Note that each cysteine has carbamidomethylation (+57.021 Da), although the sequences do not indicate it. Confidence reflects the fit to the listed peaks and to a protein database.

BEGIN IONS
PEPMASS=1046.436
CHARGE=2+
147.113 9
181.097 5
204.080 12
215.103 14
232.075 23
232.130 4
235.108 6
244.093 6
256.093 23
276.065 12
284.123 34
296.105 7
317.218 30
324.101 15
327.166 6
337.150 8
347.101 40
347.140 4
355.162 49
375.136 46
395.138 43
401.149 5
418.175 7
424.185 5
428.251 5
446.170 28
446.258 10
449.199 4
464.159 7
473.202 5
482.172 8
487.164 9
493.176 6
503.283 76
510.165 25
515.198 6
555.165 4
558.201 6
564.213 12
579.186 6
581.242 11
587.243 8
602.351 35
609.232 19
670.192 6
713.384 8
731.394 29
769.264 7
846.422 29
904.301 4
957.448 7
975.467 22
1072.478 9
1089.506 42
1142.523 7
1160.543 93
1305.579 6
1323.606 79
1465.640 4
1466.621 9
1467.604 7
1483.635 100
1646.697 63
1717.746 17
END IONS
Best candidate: VDCAYCYANEDEVGEGLK [high]
Calculated mass: 2090.8561 Da
Backbone bonds with an ion: 15 of 17
Precursor neutral mass: 2090.857 Da
Termini: one end was not made by the enzyme
Matched peaks: y1 (147.113); internal-CA-CO (204.080); b2 (215.103); internal-CA (232.075); internal-AY (235.108); internal-NE (244.093); internal-DC (276.065); internal-YC-CO (296.105); y3 (317.218); internal-YC (324.101); internal-DCA (347.101); a3 (347.140); b3 (375.136); internal-CAY (395.138); a4 (418.175); y4-H2O (428.251); b4 (446.170); y4 (446.258); internal-YCY (487.164); y5 (503.283); internal-DCAY (510.165); internal-CAYC (555.165); internal-AYCY (558.201); a5 (581.242); y6 (602.351); b5 (609.232); y7-H2O (713.384); y7 (731.394); b6 (769.264); y8 (846.422); y9-H2O (957.448); y9 (975.467); y10-NH3 (1072.478); y10 (1089.506); y11-H2O (1142.523); y11 (1160.543); y12 (1323.606); y13-NH3 (1466.621); y13 (1483.635); y14 (1646.697); y15 (1717.746)

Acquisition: The specimen is from Verticillium dahliae JR2. Recorded for this sample: strain: JR2; material: mycelium; medium: simulated xylem medium; time: 2 days; extract: GFP pull-down eluate. Enzyme: trypsin. Measurements were performed with Q Exactive HF as the instrument. Processing: isotope clusters collapsed and converted to charge 1; other peaks left as measured.